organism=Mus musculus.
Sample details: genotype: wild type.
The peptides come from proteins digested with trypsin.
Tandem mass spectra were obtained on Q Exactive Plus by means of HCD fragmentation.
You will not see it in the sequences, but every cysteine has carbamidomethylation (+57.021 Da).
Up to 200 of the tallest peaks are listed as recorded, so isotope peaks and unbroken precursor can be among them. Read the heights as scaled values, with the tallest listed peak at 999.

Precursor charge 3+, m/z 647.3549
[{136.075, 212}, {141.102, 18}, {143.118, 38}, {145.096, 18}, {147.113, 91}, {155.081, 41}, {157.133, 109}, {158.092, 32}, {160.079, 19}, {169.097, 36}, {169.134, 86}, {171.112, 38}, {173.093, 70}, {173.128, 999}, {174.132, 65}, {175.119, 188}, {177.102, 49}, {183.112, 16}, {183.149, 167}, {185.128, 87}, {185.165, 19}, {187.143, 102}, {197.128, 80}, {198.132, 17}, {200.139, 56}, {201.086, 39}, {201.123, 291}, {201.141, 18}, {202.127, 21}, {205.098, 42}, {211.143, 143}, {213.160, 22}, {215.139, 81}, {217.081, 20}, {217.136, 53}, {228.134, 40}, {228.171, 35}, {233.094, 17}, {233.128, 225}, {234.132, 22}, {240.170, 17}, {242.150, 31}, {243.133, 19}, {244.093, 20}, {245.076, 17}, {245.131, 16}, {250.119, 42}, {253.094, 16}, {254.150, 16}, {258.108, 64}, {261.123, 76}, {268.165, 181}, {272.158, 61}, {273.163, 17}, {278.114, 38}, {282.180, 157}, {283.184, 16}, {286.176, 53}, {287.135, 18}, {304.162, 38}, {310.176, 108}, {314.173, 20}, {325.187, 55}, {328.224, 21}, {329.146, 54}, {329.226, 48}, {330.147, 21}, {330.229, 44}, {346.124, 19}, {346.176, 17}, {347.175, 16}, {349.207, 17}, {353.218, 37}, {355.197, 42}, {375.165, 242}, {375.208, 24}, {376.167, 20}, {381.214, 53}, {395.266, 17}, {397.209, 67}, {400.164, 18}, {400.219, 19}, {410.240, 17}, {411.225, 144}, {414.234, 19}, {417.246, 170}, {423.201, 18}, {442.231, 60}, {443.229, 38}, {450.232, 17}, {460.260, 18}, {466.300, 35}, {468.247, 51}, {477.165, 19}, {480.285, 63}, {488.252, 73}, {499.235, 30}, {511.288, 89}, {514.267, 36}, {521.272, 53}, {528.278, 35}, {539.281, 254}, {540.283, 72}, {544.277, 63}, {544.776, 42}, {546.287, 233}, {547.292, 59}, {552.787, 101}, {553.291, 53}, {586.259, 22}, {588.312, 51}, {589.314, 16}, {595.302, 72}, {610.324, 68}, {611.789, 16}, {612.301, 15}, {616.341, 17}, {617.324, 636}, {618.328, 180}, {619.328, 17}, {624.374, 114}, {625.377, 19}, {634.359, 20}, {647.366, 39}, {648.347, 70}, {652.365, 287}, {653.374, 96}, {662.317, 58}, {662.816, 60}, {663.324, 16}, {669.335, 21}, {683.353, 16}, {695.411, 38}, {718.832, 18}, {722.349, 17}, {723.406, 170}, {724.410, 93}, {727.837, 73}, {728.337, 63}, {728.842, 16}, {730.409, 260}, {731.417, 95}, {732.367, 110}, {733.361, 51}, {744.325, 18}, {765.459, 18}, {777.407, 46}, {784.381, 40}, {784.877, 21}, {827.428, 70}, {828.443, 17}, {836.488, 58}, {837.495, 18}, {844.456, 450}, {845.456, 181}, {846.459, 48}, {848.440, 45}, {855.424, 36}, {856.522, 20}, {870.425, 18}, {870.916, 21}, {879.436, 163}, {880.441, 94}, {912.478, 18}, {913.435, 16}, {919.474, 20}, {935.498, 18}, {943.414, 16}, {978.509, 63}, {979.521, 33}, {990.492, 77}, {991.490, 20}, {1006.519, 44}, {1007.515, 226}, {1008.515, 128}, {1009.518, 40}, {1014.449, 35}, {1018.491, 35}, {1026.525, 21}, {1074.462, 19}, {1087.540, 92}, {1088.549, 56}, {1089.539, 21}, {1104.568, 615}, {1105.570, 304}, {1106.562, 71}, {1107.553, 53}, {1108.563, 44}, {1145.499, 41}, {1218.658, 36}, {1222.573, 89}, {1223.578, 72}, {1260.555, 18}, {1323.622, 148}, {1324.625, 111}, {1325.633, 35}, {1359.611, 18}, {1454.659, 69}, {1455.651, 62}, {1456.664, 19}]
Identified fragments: y1 (175.119) | y2 (304.162) | y3 (417.246) | y4 (546.287) | y5 (617.324) | y6 (730.409) | y7 (844.456) | y8 (1007.515) | y9 (1104.568) | y9^2+ (552.787) | b2 (185.128) | b3 (282.180) | b4 (395.266) | b5 (466.300) | b7 (652.365) | b8 (723.406) | b9 (836.488) | y1-NH3 (158.092) | y2-NH3 (287.135) | y3-NH3 (400.219) | y4-H2O (528.278) | y7-NH3 (827.428) | y8-NH3 (990.492) | y9-NH3 (1087.540) | y9-NH3^2+ (544.277) | b7-H2O (634.359) | a2 (157.133) | a7 (624.374) | a8 (695.411) | internal-AP-CO (141.102) | internal-AP (169.097) | internal-AE-CO (173.093) | internal-PL-CO (183.149) | internal-NL-CO (200.139) | internal-AE (201.086) | internal-PL (211.143) | internal-EL-CO (215.139) | internal-NL (228.134) | internal-PY-CO (233.128) | internal-GAL (242.150) | internal-EL (243.133) | internal-YN-CO (250.119) | internal-AEG (258.108) | internal-PY (261.123) | internal-YN (278.114) | internal-LAE (314.173) | internal-AEGA (329.146) | internal-APLA (353.218) | internal-PYN (375.165) | internal-PLAE (411.225) | internal-PLAEG (468.247) | internal-LPYN (488.252) | internal-PLAEGA (539.281) | Y immonium (136.075) | internal-NL-CO 13C (201.141) | internal-PY-CO 13C (234.132) | b3 13C (283.184) | internal-AEGA 13C (330.147) | internal-PYN 13C (376.167) | internal-PLAEGA 13C (540.283) | y9-NH3^2+ 13C (544.776) | y4 13C (547.292) | y9^2+ 13C (553.291) | y5 13C (618.328) | y5 13C2 (619.328) | a7 13C (625.377) | b7 13C (653.374) | b8 13C (724.410) | y6 13C (731.417) | b9 13C (837.495) | y7 13C (845.456) | y7 13C2 (846.459) | y8-NH3 13C (991.490) | y8 13C (1008.515) | y8 13C2 (1009.518) | y9-NH3 13C (1088.549) | y9 13C (1105.570)
Top candidate: IAPLAEGALPYNLAELQ(deam)R [secure]
Formula: C88H142N22O27; Calculated monoisotopic mass: 1939.0415 Da; Mass error: +0.7 ppm; Intensity explained: 57%; Cleavages seen: 15 of 17; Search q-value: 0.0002; Protein's organism: Mus musculus; Observed mass: 1939.043 Da; Residues whose order the peaks leave open: I1-A2, E6-G7